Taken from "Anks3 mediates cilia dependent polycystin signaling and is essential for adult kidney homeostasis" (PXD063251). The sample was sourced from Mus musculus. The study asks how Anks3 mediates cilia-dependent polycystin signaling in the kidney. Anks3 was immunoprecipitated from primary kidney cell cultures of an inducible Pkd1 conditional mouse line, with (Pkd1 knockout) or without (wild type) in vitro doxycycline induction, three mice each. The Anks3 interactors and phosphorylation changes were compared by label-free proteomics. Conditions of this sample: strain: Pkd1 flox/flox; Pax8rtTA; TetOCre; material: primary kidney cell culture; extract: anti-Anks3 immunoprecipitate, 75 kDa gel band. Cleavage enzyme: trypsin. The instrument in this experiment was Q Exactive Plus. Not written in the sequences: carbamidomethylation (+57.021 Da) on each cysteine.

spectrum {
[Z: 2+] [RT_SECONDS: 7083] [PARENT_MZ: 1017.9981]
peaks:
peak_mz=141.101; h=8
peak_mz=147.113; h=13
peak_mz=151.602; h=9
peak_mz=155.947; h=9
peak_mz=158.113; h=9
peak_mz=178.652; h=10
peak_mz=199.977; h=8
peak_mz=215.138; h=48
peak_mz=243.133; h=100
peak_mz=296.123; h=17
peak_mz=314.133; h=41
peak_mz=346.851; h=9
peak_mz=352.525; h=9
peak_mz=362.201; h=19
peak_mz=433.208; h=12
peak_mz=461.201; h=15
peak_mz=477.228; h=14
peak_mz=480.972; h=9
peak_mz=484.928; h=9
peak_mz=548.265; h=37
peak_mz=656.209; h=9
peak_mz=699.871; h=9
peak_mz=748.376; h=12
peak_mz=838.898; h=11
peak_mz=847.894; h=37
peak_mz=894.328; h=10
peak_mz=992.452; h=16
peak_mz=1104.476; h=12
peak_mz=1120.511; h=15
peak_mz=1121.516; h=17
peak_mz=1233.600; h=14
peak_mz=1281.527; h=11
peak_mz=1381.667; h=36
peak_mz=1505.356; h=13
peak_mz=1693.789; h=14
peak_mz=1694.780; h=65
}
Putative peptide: LEVPSEFLQDETVADTNK
Match probability: 99%
Modified residues: none
Molecular formula: C88H139N21O34
Monoisotopic mass: 2033.9793 Da
Precursor mass error: +1.1 ppm
Matched intensity: 56%
Cleavages seen: 10 of 17
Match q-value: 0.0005
Protein: Intraflagellar transport protein 81 homolog (Ift81, O35594)
Residues: 125-142
Measured neutral mass: 2033.982 Da
Residues the ladder does not order: L1-E2, P4-F7, D10-E11, T12-V13, T16-N17
Assigned peaks:
147.113 y1
362.201 y3
477.228 y4
548.265 y5
748.376 y7
992.452 y9
1120.511 y10
1233.600 y11
1693.789 y15
243.133 b2
215.138 a2
296.123 internal PSE-H2O
314.133 internal PSE
461.201 internal PSEF
1121.516 y10 iso1